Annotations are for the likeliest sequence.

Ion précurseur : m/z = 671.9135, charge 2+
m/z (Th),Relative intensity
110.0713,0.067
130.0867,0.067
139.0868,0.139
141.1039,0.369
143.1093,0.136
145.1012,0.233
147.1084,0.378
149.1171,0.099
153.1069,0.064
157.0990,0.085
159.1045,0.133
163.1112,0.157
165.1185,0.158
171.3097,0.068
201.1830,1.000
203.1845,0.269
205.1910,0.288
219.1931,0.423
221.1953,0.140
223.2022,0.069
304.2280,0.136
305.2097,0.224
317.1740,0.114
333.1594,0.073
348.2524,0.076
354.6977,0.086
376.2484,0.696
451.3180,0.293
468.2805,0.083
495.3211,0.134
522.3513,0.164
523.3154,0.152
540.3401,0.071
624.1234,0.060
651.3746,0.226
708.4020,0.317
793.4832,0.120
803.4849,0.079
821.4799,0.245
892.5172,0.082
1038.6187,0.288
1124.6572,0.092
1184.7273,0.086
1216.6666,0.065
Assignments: y1 +K[iTRAQ8plex] (451.32) | y2 +A (522.35) | b1 +[iTRAQ8plex]-A (376.25) | b2 +F (523.32) | b3 +Q (651.37) | b4 +G (708.40) | b5 +L (821.48) | b6 +A (892.52) | a1 (348.25) | a2 (495.32) | a5 (793.48) | tag ion (305.21)
Possible peptides: {"[iTRAQ8plex]-AFQGLAK[iTRAQ8plex]": "99%"}
Formula: C48[13C]14H103N15[15N]2O15 | Matched intensity: 33% | Bonds covered: 6 of 6 | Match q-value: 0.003

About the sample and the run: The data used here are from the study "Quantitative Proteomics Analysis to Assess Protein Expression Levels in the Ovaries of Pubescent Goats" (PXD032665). The sample derives from Capra hircus. Digestion protease: trypsin. Spectra were acquired on Q Exactive HF.